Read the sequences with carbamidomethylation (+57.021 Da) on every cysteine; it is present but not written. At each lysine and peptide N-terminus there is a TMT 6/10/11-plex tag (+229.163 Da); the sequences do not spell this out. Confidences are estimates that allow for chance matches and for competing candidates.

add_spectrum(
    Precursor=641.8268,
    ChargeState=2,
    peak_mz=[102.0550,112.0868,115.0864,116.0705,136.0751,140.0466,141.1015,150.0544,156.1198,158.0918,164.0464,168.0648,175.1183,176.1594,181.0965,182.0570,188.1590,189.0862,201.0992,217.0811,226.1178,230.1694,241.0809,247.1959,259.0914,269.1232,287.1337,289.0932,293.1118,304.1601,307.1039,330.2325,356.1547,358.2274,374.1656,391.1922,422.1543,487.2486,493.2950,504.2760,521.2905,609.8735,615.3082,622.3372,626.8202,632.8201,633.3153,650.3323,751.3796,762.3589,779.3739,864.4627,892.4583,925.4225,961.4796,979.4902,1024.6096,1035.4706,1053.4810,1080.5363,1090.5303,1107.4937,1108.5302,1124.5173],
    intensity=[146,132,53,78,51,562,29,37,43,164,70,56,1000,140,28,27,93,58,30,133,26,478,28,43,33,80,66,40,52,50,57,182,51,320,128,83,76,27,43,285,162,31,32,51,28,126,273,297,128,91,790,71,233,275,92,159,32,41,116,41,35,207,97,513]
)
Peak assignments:
- 175.1183: y1 +R
- 304.1601: y2 +E
- 391.1922: y3 +S
- 504.2760: y4 +I
- 633.3153: y5 +E
- 762.3589: y6 +E
- 925.4225: y7 +Y
- 358.2274: b1 +Q
- 521.2905: b2 +Y
- 650.3323: b3 +E
- 779.3739: b4 +E
- 892.4583: b5 +I
- 979.4902: b6 +S
- 1108.5302: b7 +E
- 158.0918: y1-17
- 287.1337: y2-17
- 374.1656: y3-17
- 487.2486: y4-17
- 615.3082: y5-18
- 961.4796: b6-18
- 1090.5303: b7-18
- 330.2325: a1
- 493.2950: a2
- 622.3372: a3
- 751.3796: a4
- 864.4627: a5
- 1080.5363: a7
- 632.8201: precursor-18(2+)
- 189.0862: int. SE-28
- 217.0811: int. SE
- 241.0809: int. EE-18
- 259.0914: int. EE
- 293.1118: int. YE
- 422.1543: int. YEE
- 102.0550: imm(E)
- 112.0868: imm(R-17)
- 136.0751: imm(Y)
- 230.1694: intact tag
Best match: QYEEISER
Match confidence: very strong
Close rivals: none
Theoretical neutral mass: 1281.6404 Da; Error: -1.0 ppm; Matched intensity: 72%; Bonds covered: 7 of 7; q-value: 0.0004; From protein: Tropomyosin (NEMVEDRAFT_v1g237239, Q6S5G5); Protein positions: 119-126; Protein's organism: Nematostella vectensis; Order taken from the database: none

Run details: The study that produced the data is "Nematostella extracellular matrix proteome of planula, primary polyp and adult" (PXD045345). The material is from Nematostella vectensis. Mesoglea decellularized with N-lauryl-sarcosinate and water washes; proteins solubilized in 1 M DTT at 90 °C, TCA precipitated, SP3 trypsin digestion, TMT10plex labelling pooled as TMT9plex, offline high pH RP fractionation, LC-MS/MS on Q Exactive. Sample conditions: material: decellularized mesoglea (extracellular matrix). The proteins had been digested by trypsin. Recorded on Q Exactive.